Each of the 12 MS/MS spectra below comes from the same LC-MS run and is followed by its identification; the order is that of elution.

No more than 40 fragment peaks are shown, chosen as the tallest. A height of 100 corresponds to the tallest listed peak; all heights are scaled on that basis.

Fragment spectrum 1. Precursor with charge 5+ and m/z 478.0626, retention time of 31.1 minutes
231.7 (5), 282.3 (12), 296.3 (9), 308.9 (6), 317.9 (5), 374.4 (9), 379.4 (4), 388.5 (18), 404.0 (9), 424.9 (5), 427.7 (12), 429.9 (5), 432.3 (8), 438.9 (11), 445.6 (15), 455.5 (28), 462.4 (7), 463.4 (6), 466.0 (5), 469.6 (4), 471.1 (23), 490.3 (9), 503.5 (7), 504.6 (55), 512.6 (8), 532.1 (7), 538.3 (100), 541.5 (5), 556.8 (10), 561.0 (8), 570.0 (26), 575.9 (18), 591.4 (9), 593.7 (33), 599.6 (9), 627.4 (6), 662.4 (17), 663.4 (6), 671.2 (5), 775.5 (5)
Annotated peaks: y13+++ 455.5 | y14+++ 504.6 | y15+++ 538.3 | y16+++ 575.9 | y17+++ 599.6 | b4 490.3 | b5 591.4 | b5++ 296.3 | b6 662.4 | b7 775.5 | b7++ 388.5 | b8++ 438.9 | b9++ 512.6 | a4 462.4 | b6 isotope 663.4
ID: GRYITALTFGNVHGAYKPGHVK - probable, 90%
Explained intensity: 56%; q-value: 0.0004; Neutral mass: 2385.277 Da

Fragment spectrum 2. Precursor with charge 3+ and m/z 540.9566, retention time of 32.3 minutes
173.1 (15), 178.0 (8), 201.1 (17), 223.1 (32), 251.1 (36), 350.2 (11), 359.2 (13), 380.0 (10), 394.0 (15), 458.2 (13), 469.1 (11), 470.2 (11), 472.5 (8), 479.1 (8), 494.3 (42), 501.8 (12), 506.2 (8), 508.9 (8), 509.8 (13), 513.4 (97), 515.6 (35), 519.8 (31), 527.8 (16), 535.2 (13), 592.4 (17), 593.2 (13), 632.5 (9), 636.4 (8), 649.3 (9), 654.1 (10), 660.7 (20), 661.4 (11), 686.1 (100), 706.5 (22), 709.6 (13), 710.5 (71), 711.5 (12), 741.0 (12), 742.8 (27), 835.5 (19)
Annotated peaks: y3 359.2 | y4 472.5 | y6 706.5 | y7 835.5 | y9++ 515.6 | y11++ 636.4 | y12++ 686.1 | y13++ 742.8 | b2 251.1 | b3 350.2 | b5 592.4 | b6 649.3 | b7++ 394.0 | b8++ 458.2 | b9++ 501.8 | y9-H2O++ 506.2 | a2 223.1 | precursor-H2O+++ 535.2
ID: HIVLEGHESM[Oxidation]LALR - secure, 99%
Explained intensity: 46%; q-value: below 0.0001; Neutral mass: 1619.848 Da

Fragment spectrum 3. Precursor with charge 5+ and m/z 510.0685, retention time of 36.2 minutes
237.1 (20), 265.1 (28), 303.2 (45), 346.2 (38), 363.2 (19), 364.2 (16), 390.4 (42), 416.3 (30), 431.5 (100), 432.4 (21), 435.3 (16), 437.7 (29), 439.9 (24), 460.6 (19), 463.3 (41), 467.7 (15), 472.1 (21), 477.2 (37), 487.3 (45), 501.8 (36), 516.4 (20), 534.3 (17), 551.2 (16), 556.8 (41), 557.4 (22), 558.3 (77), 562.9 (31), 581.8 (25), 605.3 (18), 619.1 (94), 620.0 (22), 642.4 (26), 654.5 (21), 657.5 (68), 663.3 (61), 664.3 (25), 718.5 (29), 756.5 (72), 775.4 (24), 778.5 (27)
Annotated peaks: y3 363.2 | y4 477.2 | y5 663.3 | b6 642.4 | b7++ 390.4 | b8++ 439.9 | b12++ 619.1 | b13++ 654.5 | b16+++ 562.9 | y5 isotope 664.3
ID: TRAELAHVTAADALKHPTWNMGR - probable, 90%
Explained intensity: 27%; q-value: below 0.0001; Neutral mass: 2545.306 Da

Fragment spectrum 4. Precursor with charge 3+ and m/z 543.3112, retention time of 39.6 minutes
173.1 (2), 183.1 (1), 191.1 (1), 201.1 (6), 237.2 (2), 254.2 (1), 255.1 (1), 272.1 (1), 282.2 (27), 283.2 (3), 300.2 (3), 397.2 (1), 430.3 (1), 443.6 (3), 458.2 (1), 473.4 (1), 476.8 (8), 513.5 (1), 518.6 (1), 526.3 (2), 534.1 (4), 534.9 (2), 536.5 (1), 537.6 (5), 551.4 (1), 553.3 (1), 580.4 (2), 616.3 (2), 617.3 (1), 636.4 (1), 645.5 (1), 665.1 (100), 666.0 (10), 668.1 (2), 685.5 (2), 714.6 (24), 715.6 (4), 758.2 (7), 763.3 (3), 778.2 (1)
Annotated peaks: y11++ 616.3 | y12++ 665.1 | y12+++ 443.6 | y13++ 714.6 | y14++ 758.2 | b2 201.1 | b3 300.2 | a2 173.1 | b3-H2O or y5++ 282.2 | precursor-H2O+++ 537.6
ID: LSVPSSIQRPPYVGK - probable, 90%
Explained intensity: 74%; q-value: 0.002; Neutral mass: 1626.912 Da

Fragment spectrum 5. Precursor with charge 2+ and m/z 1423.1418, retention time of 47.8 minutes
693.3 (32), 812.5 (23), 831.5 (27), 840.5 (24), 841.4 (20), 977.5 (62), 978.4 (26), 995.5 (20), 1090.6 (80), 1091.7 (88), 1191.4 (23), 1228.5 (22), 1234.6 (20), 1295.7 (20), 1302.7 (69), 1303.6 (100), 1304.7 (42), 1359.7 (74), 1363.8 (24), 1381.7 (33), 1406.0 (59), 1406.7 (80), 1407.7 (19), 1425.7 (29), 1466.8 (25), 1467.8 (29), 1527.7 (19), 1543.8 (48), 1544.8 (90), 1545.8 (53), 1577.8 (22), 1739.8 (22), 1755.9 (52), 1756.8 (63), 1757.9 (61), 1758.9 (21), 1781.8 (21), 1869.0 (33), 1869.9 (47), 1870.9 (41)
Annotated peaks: y6 693.3 | y9 1090.6 | y11 1302.7 | y15 1781.8 | y16 1869.0 | b7 840.5 | b13 1543.8 | b15 1755.9 | b11-H2O 1234.6 | b12-NH3 1363.8 | a7 or y7-H2O 812.5 | y8 or b8 977.5 | b15 isotope 1756.8 | y16 isotope 1869.9
ID: HMTIWGNHSSTQYPDLFHTEVC[Carbamidomethyl]GK - probable, 90%
Explained intensity: 36%; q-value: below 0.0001; Neutral mass: 2844.269 Da

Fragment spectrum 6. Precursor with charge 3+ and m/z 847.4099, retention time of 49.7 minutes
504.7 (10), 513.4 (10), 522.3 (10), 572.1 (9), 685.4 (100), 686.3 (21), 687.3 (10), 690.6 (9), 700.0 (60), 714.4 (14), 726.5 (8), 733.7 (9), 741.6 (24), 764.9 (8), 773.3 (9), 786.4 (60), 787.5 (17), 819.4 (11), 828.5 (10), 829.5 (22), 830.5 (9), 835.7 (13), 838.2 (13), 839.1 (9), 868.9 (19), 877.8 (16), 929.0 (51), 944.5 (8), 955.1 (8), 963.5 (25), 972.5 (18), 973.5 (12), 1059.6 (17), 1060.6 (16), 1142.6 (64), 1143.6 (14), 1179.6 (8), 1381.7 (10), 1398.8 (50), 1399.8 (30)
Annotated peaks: y7 685.4 | y8 786.4 | y9 972.5 | y10 1059.6 | y13 1398.8 | y13++ 700.0 | b10 944.5 | b11++ 522.3 | b12 1142.6 | b12++ 572.1 | b15++ 741.6 | y5-H2O 513.4 | y13-NH3 1381.7 | y24-H2O++ 1179.6 | y7 isotope 686.3 | y8 isotope 787.5 | y9 isotope 973.5 | b12 isotope 1143.6 | y13 isotope 1399.8
ID: YAHSGAGGENVVPELSWTPGPEGTK - probable, 90%
Explained intensity: 64%; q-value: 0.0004; Neutral mass: 2539.208 Da

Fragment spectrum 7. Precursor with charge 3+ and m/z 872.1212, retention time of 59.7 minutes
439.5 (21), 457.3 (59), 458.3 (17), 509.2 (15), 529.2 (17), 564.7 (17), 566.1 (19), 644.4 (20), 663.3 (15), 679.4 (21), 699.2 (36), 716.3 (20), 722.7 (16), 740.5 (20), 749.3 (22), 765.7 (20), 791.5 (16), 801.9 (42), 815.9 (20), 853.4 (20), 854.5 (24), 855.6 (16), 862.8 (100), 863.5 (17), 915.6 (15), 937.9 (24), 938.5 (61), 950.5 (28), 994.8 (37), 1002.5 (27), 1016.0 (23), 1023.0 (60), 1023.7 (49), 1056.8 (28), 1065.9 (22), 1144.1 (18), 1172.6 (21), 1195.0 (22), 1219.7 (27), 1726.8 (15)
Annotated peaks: y13++ 699.2 | y15++ 815.9 | y17++ 937.9 | y18++ 994.8 | y19++ 1023.0 | y21++ 1144.1 | y22++ 1195.0 | b4 457.3 | b7 740.5 | y6-H2O 644.4 | b4 isotope 458.3
ID: LITELGLDESM[Oxidation]IHPTQGTSLLSSR - probable, 90%
Explained intensity: 31%; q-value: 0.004; Neutral mass: 2613.342 Da

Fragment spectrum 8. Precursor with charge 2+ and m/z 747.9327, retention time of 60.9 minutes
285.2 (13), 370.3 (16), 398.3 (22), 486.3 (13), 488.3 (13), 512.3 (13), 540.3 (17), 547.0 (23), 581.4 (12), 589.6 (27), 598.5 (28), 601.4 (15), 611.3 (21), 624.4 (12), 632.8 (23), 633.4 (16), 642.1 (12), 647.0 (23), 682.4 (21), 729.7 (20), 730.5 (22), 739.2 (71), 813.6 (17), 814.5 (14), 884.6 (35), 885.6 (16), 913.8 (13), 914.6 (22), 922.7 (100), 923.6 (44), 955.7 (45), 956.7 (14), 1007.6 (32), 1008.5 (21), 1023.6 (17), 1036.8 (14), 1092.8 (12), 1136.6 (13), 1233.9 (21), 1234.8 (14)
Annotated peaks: y5 601.4 | y7 813.6 | y8 884.6 | y9 955.7 | y10 1092.8 | y10++ 547.0 | y12++ 647.0 | b5 540.3 | b6 611.3 | b7 682.4 | b10 1023.6 | b11 1136.6 | a5 512.3 | b8++ or y7-H2O++ 398.3 | precursor-H2O++ 739.2 | y8 isotope 885.6 | y9 isotope 956.7
ID: SDSLHAAIVEIIVK - secure, 99%
Explained intensity: 43%; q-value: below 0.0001; Neutral mass: 1493.851 Da

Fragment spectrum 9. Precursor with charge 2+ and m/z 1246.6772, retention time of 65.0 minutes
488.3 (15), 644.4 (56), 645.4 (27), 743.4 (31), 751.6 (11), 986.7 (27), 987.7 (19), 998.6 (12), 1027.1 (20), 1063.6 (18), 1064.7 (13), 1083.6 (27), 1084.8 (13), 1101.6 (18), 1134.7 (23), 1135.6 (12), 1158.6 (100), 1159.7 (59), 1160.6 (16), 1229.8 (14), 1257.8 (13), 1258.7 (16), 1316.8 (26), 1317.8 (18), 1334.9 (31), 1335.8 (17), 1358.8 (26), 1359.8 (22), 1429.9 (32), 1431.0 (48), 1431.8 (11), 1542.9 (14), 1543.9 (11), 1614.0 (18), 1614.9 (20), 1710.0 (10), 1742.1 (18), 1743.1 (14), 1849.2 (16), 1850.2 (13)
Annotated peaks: y4 488.3 | y6 644.4 | y7 743.4 | y10 986.7 | y11 1101.6 | y12 1158.6 | y13 1257.8 | y14 1358.8 | y15 1429.9 | y16 1542.9 | y17 1614.0 | y18 1742.1 | b8 751.6 | b11 1063.6 | b12 1134.7 | b14 1334.9 | b20 1849.2 | b14-H2O 1316.8 | y6 isotope 645.4 | y10 isotope 987.7 | b11 isotope 1064.7 | b12 isotope 1135.6 | y12 isotope 1159.7 | b14 isotope 1335.8 | y14 isotope 1359.8 | y16 isotope 1543.9 | y17 isotope 1614.9 | y18 isotope 1743.1 | b20 isotope 1850.2
ID: VVELGPGVQAIATVGDGSVVGVQQGR - probable, 90%
Explained intensity: 78%; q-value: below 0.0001; Neutral mass: 2491.340 Da

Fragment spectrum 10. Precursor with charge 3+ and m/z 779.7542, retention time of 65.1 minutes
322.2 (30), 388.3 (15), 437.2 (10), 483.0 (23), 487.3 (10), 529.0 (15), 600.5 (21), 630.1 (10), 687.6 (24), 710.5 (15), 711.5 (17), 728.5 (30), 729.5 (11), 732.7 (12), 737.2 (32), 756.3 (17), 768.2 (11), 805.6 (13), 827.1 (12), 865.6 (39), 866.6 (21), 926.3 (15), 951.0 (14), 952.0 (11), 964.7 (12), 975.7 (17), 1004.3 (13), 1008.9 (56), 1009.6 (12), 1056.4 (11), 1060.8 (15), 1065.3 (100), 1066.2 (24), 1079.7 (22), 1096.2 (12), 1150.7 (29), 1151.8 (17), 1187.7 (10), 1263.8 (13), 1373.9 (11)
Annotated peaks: y4 388.3 | y5 487.3 | y6 600.5 | y7 728.5 | y8 865.6 | y9 964.7 | y10 1079.7 | y11 1150.7 | y12 1263.8 | y14++ 732.7 | y17++ 951.0 | y18++ 1008.9 | y19++ 1065.3 | y20+++ 756.3 | b3 322.2 | b4 437.2 | b10 1187.7 | b11++ 630.1 | b12 1373.9 | b12++ 687.6 | b13++ 737.2 | b14++ 805.6 | b16++ 926.3 | b17++ 975.7 | b18++ 1004.3 | b19++ 1060.8 | b20++ 1096.2 | y7-NH3 711.5 | y9++ or y14-H2O+++ 483.0 | y19+++ or y7-H2O 710.5 | y7 isotope 729.5 | y8 isotope 866.6 | y11 isotope 1151.8
ID: AHIDNWHSLIADVHQLVGIAK - secure, 99%
Explained intensity: 88%; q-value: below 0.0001; Neutral mass: 2336.241 Da

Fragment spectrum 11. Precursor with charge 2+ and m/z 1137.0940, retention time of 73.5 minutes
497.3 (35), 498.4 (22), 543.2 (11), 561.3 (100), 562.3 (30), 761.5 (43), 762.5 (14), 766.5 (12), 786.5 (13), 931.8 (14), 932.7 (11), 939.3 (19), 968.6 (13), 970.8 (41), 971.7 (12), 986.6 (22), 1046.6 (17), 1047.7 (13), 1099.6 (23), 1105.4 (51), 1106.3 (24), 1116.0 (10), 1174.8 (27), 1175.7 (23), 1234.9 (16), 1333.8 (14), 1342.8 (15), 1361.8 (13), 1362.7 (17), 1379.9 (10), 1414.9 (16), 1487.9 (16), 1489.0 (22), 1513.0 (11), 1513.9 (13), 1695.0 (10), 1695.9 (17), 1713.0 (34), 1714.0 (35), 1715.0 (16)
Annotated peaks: y5 561.3 | y7 761.5 | y9 931.8 | y10 1046.6 | y11 1174.8 | y14 1487.9 | y18++ 970.8 | b7 786.5 | b9 986.6 | b10 1099.6 | b12 1342.8 | b14 1513.0 | b16 1713.0 | b9-H2O 968.6 | b16-H2O 1695.0 | b16-NH3 1695.9 | y5 isotope 562.3 | y7 isotope 762.5 | y9 isotope 932.7 | y10 isotope 1047.7 | y11 isotope 1175.7
ID: MSDPELIEAIKDAVSIPVM[Oxidation]AK - probable, 90%
Explained intensity: 58%; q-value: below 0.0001; Neutral mass: 2272.173 Da

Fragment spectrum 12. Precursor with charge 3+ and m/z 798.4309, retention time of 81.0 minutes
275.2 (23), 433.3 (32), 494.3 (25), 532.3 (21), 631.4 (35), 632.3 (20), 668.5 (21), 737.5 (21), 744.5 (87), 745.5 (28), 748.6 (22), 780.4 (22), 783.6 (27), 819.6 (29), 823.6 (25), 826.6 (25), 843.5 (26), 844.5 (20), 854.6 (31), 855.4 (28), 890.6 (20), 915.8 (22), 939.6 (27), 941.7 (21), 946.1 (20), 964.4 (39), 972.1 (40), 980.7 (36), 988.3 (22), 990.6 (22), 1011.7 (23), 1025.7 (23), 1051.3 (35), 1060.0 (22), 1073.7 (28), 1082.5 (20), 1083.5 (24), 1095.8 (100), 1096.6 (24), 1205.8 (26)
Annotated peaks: y3 275.2 | y5 433.3 | y8 748.6 | y9 819.6 | y10 890.6 | b6 737.5 | b9 964.4 | b12 1205.8 | b17++ 823.6 | b22++ 1060.0 | b23++ 1095.8 | b19-H2O++ 915.8 | b20-H2O++ 972.1 | b22-H2O++ 1051.3
ID: MYDTIIVGAGLAGLQAATTLSAAGK - probable, 90%
Explained intensity: 39%; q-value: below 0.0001; Neutral mass: 2392.271 Da

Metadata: Organism of origin: Cutibacterium granulosum DSM 20700. The digest was prepared with trypsin. For these measurements the instrument was Orbitrap Fusion Lumos and fragmentation was done by CID. Low-resolution MS/MS; allow 0.5 m/z on fragment masses.